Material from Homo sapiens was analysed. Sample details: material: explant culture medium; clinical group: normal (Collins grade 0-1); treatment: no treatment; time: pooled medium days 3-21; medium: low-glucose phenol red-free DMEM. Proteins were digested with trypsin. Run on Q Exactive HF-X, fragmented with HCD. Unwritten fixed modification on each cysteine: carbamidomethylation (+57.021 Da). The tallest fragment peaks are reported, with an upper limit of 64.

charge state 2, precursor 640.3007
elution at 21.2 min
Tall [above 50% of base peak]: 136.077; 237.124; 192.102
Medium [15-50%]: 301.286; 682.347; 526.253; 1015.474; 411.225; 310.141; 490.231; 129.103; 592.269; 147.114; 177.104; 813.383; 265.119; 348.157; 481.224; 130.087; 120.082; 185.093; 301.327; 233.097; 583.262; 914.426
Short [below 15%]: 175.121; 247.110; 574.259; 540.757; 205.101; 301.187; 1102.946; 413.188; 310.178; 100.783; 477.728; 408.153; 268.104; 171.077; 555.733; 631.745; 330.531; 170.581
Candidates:
* YTTTMGVN[+0.9840]TYK (very high)
Mods: deamidation on N8; Error: +5.2 ppm; Share of listed intensity explained: 53%; Cleavages seen: 8 of 10; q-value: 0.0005; Source protein: Complement C1r subcomponent (C1R, P00736); Position in protein: 389-399; Measured neutral mass: 1278.587 Da; Order not shown by the fragments: Y1-T2, G6-V7
Annotated peaks: {"y1": 147.11, "y2": 310.18, "y3": 411.23, "y4": 526.25, "y6": 682.35, "y7": 813.38, "y8": 914.43, "y9": 1015.47, "b2": 265.12, "y1-H2O": 129.10, "y1-NH3": 130.09, "b2-H2O": 247.11, "b3-H2O": 348.16, "a2": 237.12, "internal TM-CO": 205.10, "internal TM": 233.10, "imm Y": 136.08}